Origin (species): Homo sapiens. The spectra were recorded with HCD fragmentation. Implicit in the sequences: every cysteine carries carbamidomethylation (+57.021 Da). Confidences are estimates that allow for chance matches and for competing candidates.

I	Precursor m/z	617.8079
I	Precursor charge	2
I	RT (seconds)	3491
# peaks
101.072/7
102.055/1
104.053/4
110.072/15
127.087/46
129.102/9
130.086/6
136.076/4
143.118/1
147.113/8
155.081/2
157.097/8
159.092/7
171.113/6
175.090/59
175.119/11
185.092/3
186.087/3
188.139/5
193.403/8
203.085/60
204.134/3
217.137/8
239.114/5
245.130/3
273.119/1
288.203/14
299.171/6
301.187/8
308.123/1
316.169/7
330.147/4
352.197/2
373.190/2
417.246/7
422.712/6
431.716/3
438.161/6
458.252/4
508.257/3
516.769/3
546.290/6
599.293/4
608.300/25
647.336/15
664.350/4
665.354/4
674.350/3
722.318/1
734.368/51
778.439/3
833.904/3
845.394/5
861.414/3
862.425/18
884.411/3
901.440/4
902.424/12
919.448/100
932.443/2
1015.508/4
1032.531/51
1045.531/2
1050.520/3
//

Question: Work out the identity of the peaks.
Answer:
  101.072 Q immonium
  102.055 E immonium
  104.053 M immonium
  143.118 internal-LG-CO
  171.113 internal-LG
  175.090 a2
  175.119 y1
  186.087 internal-GQ
  203.085 b2
  217.137 internal-ML-CO
  245.130 internal-ML
  273.119 internal-GQS
  288.203 y2
  299.171 internal-LGQ
  316.169 b3
  373.190 b4
  417.246 y3
  422.712 y7-H2O²⁺
  431.716 y7²⁺
  508.257 y9-NH3²⁺
  516.769 y9²⁺
  546.290 y4
  647.336 y5
  734.368 y6
  845.394 y7-NH3
  862.425 y7
  901.440 y8-H2O
  902.424 y8-NH3
  919.448 y8
  1015.508 y9-NH3
  1032.531 y9

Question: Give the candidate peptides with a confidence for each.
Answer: AMLGQSTEELR (99%)

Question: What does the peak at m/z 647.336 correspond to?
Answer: At m/z 647.336 the ion is y5, which denotes the last 5 residues (TEELR), charge 1+.